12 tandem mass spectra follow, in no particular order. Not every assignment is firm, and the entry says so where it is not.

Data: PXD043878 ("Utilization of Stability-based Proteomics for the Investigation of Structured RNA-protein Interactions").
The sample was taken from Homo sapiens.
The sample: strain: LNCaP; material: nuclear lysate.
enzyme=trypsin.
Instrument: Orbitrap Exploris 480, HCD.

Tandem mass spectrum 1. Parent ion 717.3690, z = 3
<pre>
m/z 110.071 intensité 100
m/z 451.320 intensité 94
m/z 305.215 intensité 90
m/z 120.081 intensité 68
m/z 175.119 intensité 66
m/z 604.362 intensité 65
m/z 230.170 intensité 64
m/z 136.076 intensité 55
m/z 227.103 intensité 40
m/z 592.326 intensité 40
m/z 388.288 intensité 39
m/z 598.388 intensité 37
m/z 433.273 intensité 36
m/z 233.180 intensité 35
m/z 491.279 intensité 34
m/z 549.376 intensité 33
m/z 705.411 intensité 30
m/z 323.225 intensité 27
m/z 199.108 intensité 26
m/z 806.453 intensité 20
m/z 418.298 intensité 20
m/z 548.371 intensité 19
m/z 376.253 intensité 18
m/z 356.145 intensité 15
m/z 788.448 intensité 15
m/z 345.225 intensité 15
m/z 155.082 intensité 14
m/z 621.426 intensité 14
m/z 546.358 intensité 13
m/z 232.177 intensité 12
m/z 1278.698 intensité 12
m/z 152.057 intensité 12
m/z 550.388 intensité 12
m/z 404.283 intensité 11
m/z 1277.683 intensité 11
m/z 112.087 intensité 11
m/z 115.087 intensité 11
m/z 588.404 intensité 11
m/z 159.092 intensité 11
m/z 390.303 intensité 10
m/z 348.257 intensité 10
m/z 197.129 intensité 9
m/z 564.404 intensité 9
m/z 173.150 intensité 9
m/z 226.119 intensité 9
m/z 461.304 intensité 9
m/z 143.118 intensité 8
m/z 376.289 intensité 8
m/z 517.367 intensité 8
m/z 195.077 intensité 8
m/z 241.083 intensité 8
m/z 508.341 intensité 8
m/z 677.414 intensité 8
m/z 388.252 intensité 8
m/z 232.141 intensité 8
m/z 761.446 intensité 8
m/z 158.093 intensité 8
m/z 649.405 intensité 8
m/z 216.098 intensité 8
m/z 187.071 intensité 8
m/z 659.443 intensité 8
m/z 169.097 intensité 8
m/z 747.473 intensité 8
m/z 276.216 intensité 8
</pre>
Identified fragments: no assignments
Peptide call: no peptide assigned
Precursor neutral mass: 2149.085 Da

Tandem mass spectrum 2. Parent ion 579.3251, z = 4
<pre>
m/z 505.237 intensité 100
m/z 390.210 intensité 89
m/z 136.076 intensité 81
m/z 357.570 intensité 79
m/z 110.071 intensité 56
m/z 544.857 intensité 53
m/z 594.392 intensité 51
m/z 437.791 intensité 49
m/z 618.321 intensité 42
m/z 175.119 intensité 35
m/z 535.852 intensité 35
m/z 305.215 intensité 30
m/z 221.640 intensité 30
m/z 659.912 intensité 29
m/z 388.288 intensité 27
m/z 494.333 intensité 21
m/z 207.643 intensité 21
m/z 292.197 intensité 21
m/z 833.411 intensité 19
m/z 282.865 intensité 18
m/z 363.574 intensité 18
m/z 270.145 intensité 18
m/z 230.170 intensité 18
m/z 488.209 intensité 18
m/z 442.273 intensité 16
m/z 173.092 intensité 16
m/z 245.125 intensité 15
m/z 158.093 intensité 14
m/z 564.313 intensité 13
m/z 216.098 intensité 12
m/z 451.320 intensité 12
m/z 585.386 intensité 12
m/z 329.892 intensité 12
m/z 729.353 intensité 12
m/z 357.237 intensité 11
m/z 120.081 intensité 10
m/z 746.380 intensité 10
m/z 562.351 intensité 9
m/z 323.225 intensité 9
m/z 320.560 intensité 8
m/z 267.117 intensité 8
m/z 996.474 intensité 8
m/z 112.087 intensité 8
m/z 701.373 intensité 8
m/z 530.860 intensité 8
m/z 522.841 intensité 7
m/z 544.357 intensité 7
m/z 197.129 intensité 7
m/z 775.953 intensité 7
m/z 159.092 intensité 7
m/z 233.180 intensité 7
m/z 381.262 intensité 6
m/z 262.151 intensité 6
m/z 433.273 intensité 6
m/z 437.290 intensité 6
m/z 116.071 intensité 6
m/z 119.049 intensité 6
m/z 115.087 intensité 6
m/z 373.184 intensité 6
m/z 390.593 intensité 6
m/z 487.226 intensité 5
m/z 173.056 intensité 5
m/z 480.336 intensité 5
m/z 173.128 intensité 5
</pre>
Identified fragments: no assignments
Peptide call: unidentified
Precursor neutral mass: 2313.271 Da

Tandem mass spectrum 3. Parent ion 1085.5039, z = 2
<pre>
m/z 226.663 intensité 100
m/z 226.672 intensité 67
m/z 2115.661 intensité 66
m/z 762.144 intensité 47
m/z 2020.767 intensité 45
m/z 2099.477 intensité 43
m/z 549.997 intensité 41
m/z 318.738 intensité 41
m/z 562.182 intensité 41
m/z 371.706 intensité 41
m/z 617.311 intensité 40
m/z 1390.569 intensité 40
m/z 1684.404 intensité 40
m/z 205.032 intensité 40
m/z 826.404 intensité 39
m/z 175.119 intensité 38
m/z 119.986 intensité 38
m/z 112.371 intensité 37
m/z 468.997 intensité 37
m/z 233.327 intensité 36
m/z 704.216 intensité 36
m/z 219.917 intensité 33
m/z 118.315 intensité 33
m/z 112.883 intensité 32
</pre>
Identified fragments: no assignments
Peptide call: unknown
Precursor neutral mass: 2168.993 Da

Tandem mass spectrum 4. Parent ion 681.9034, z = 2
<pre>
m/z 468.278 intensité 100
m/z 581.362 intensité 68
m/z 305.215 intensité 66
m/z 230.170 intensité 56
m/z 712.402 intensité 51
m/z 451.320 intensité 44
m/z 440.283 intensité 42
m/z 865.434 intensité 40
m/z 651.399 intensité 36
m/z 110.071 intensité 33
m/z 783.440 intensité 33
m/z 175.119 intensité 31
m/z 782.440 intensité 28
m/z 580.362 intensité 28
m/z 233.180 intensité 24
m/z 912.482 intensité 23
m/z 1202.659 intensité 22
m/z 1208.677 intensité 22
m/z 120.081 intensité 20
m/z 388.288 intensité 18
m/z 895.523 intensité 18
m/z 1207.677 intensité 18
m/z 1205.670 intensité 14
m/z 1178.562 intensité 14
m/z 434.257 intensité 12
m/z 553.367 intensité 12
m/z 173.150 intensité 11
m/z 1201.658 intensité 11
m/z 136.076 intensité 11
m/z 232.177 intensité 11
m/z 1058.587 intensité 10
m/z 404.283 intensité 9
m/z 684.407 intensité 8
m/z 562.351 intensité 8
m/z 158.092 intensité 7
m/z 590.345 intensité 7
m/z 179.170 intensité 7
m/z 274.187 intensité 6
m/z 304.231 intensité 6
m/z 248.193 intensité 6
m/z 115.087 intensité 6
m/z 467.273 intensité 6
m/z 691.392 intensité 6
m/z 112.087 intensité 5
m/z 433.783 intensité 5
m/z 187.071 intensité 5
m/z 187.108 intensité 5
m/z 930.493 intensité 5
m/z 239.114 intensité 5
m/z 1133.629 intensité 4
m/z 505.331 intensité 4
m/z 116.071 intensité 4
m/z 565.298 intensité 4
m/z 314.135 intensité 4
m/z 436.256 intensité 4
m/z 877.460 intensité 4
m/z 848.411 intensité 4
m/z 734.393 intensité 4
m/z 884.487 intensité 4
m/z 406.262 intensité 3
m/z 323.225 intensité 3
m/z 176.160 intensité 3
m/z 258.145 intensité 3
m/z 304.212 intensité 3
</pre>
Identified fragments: no assignments
Peptide call: unidentified
Precursor neutral mass: 1361.792 Da

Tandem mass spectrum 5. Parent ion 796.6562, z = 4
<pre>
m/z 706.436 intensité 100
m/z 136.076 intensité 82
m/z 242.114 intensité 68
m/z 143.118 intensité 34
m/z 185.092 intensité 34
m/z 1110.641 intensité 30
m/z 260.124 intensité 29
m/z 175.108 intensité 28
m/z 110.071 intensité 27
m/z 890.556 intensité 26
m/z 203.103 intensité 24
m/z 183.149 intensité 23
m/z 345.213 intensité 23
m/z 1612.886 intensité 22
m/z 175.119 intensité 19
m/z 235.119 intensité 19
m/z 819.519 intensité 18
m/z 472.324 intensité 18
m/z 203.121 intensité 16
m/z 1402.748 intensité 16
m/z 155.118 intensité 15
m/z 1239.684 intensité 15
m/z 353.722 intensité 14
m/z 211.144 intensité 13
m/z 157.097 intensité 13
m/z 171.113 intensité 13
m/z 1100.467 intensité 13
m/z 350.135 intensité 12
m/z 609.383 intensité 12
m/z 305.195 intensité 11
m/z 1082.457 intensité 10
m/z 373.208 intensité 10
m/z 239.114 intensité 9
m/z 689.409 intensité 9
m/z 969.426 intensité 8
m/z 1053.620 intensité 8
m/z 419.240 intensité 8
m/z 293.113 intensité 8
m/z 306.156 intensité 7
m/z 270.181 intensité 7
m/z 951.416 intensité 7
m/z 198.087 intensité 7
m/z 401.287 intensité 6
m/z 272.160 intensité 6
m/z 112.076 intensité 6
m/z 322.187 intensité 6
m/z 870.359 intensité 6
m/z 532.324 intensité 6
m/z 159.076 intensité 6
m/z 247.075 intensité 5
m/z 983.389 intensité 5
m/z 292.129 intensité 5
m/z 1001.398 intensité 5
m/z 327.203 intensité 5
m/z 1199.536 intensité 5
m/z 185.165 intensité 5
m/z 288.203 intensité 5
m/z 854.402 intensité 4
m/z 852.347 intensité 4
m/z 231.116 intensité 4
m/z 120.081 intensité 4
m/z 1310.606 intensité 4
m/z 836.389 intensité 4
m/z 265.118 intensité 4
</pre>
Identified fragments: no assignments
Peptide call: no reliable match
Precursor neutral mass: 3182.596 Da

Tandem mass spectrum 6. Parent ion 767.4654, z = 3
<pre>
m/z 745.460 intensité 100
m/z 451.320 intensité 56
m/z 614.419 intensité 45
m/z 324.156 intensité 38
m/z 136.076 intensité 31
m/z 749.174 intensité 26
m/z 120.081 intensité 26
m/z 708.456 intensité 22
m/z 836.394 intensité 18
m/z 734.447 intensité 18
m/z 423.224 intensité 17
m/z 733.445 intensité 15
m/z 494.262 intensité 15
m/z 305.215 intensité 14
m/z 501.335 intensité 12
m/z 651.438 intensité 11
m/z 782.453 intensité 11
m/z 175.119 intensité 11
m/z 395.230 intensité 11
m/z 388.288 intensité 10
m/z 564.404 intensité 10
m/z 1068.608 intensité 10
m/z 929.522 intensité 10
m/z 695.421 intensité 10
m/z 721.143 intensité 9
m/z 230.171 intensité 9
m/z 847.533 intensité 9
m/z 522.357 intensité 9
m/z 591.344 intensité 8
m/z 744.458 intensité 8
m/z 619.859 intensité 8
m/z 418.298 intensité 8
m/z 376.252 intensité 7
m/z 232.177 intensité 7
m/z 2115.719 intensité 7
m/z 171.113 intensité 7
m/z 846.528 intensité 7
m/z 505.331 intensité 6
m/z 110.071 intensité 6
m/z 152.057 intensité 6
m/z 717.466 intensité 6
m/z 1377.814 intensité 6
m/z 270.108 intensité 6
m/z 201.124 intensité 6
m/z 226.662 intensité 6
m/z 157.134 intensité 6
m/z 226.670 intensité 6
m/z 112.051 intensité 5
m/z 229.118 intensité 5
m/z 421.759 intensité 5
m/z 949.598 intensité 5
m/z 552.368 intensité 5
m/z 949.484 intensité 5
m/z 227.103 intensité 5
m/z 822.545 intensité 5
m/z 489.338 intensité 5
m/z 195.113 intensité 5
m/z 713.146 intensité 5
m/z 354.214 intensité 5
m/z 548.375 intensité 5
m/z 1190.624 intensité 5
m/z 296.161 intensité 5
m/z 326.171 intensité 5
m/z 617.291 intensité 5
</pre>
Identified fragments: 305.215 (tag ion); 324.156 (internal PPE); 326.171 (internal PEV); 423.224 (internal PPEV); 451.320 (y1); 494.262 (internal PPEVA); 501.335 (b2); 564.404 (y2); 614.419 (b3); 651.438 (y3); 708.456 (y4); 717.466 (a4); 745.460 (b4); 949.598 (y7); 1068.608 (b7)
Peptide call: [+304.2071]-PVIMPPEVAIGALGSIK[+304.2071]
Match confidence: 0.90
PTMs: a TMTpro tag on the N-terminus and a TMTpro tag on K17 | Explained intensity: 46% | Backbone bonds with an ion: 9 of 16 | Precursor neutral mass: 2299.374 Da

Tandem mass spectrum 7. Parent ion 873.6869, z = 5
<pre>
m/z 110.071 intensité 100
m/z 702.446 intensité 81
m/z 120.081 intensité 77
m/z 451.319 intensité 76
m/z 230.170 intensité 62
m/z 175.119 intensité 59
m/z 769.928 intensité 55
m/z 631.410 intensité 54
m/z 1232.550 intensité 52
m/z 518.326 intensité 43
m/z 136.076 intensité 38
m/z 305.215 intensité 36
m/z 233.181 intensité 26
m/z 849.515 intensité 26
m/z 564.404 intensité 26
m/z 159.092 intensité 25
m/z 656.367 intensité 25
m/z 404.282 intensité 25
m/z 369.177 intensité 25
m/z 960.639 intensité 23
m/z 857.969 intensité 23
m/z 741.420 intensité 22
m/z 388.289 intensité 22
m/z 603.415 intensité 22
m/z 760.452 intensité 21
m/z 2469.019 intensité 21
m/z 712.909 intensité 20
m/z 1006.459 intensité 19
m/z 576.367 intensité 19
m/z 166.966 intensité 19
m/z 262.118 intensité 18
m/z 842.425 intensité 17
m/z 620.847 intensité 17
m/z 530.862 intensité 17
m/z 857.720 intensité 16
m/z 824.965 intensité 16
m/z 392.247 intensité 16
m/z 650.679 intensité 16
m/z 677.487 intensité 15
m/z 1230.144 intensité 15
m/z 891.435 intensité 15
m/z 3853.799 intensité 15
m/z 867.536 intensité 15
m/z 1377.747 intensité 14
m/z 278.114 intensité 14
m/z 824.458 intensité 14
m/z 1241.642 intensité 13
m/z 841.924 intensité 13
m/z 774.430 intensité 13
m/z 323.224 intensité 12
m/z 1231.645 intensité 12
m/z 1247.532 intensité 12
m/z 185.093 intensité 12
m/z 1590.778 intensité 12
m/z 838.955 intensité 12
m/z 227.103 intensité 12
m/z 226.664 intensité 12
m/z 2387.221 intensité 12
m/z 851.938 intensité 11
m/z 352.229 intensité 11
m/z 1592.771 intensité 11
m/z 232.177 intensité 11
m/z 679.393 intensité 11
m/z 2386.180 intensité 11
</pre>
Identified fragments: no assignments
Peptide call: no peptide assigned
Precursor neutral mass: 4363.398 Da

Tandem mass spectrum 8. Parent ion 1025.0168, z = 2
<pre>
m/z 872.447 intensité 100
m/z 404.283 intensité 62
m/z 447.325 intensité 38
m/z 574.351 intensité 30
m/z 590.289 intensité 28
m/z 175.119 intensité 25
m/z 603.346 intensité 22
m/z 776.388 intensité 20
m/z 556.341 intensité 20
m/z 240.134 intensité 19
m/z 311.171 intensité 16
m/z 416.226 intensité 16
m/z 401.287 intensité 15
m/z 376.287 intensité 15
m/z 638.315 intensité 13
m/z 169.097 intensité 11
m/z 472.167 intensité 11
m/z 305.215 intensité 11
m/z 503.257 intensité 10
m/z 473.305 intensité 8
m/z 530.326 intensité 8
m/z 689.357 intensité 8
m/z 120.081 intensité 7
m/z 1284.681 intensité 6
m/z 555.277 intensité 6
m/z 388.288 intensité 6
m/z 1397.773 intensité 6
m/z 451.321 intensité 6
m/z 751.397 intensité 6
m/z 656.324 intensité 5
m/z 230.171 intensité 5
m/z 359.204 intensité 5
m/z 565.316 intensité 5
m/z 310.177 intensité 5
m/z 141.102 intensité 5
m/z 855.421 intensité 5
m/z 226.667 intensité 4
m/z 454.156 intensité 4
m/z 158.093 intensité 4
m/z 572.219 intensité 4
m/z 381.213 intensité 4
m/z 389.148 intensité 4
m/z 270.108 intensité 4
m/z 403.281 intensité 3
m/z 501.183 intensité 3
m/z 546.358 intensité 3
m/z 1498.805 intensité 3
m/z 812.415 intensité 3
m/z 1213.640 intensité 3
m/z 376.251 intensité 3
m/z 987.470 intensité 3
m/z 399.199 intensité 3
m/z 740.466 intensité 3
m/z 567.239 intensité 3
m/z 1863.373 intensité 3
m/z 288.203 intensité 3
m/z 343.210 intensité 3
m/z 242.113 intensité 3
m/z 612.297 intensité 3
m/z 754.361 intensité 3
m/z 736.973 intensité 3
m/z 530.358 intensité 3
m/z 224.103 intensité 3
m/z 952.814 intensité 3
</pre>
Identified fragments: no assignments
Peptide call: unassigned
Precursor neutral mass: 2048.019 Da

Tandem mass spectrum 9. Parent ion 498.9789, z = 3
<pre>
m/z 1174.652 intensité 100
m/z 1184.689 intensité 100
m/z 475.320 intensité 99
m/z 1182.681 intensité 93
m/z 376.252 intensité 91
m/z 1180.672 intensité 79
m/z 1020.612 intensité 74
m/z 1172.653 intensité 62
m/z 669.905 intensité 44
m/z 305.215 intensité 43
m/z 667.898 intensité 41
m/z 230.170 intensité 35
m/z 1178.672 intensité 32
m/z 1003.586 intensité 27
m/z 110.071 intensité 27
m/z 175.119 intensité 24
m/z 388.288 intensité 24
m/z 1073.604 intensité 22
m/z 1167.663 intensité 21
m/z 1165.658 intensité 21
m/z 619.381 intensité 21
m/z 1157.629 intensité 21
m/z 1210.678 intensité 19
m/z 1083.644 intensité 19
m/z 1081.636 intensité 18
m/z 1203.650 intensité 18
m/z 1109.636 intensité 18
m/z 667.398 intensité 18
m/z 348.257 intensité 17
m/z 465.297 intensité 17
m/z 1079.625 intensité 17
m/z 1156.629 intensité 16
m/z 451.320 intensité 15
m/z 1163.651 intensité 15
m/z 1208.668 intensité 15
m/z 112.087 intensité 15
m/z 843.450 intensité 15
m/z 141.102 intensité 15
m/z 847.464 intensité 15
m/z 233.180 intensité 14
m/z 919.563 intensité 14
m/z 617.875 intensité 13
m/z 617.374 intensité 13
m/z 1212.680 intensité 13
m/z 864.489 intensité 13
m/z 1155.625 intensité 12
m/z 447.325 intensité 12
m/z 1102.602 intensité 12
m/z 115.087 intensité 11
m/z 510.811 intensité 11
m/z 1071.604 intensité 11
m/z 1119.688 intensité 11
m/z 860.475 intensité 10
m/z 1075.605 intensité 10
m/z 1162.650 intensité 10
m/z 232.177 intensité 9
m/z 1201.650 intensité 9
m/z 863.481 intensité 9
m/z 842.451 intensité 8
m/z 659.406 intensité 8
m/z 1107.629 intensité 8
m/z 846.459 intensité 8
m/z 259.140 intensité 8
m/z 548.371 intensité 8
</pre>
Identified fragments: 112.087 (Imm-R-NH3); 259.140 (y2-NH3); 305.215 (tag ion); 348.257 (a1); 376.252 (b1); 447.325 (a2); 475.320 (b2); 510.811 (y6^2+); 659.406 (b4); 1003.586 (y6-NH3); 1020.612 (y6); 1119.688 (y7)
Peptide call: [+304.2071]-AVPSQK[+304.2071]RT
Match confidence: 0.40
Precursor neutral mass: 1493.915 Da

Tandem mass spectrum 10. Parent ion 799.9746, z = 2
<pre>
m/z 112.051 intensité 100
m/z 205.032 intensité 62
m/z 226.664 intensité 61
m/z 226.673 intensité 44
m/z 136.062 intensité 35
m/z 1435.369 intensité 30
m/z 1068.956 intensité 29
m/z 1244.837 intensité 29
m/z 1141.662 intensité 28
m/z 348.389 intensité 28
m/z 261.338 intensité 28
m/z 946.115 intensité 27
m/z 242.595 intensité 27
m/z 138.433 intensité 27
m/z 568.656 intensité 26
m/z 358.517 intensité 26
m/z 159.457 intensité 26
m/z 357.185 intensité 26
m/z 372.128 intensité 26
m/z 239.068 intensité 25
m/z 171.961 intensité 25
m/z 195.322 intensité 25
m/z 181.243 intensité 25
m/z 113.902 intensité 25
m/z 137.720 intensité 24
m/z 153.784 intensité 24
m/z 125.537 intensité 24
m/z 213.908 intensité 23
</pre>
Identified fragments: no assignments
Peptide call: unassigned
Precursor neutral mass: 1597.935 Da

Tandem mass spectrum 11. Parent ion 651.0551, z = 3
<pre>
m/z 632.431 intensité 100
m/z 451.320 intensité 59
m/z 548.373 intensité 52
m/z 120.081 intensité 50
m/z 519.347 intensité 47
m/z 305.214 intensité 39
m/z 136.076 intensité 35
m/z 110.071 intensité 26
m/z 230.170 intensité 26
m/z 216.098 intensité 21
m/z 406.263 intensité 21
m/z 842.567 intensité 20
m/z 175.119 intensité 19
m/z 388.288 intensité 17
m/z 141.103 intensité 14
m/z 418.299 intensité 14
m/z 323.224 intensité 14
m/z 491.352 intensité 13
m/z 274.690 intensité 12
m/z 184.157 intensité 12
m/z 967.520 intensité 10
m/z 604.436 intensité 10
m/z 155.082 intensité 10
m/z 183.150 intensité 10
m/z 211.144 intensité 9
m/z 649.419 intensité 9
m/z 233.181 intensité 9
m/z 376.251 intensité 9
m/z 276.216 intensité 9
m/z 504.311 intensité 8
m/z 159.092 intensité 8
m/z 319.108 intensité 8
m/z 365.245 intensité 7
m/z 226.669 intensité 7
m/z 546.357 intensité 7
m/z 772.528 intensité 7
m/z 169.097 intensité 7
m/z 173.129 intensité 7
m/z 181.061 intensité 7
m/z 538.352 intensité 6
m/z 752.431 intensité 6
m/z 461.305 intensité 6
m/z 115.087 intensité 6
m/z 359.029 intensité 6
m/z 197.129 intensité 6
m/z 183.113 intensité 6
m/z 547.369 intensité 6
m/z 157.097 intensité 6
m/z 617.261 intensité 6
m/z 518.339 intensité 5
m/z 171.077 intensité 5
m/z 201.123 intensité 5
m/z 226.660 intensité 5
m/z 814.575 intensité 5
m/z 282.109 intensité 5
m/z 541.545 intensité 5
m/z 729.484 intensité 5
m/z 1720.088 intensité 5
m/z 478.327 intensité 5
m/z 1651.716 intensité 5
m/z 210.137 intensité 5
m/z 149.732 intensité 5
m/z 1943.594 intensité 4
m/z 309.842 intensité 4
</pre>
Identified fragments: no assignments
Peptide call: no peptide assigned
Precursor neutral mass: 1950.143 Da

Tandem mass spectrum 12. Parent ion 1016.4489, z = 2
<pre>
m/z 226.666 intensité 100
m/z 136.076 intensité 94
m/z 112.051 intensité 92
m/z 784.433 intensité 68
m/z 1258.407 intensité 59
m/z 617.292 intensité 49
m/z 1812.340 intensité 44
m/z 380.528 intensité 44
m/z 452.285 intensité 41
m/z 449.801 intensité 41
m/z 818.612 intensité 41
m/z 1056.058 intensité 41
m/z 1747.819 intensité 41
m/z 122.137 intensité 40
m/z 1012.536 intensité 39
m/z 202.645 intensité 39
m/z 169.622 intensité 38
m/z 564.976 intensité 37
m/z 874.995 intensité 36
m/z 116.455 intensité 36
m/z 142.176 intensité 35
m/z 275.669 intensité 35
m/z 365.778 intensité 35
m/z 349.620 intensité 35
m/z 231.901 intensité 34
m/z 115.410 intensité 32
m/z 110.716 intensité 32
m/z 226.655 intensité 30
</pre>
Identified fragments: 136.076 (Imm-Y); 452.285 (b1)
Peptide call: [+304.2071]-FSESM[+15.9949]ASLSDYECSR
Match confidence: 0.60
Precursor neutral mass: 2030.883 Da